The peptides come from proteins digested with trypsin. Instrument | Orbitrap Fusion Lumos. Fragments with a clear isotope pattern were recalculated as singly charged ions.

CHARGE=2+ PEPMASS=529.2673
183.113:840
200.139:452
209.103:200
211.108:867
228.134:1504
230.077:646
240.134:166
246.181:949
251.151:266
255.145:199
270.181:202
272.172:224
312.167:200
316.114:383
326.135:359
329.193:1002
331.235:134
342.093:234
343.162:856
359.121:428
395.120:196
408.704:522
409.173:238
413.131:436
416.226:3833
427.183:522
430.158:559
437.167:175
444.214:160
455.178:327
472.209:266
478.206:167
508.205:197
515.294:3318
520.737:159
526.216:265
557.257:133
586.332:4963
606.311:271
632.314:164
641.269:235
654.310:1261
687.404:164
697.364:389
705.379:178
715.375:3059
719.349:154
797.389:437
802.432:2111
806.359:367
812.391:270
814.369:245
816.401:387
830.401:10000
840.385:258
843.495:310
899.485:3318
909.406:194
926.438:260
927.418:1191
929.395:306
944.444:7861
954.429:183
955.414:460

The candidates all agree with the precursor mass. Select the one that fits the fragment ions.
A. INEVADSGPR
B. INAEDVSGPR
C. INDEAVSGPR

The answer is C, INDEAVSGPR. Count of matched b and y ions: 6 for A, 7 for B and 11 for C.

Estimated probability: 0.99
Matched peaks: a2 (200.139) | b2-NH3 (211.108) | b2 (228.134) | internal ND (230.077) | y2-NH3 (255.145) | y2 (272.172) | y3-NH3 (312.167) | internal DEA (316.114) | b3-NH3 (326.135) | y3 (329.193) | b3 (343.162) | internal NDE (359.121) | y4 (416.226) | internal NDEA (430.158) | b4-NH3 (455.178) | b4 (472.209) | y5 (515.294) | b5-NH3 (526.216) | y6 (586.332) | y7-H2O (697.364) | y7 (715.375) | y8-H2O (812.391) | y8 (830.401) | y9-H2O (926.438) | y9-NH3 (927.418) | y9 (944.444)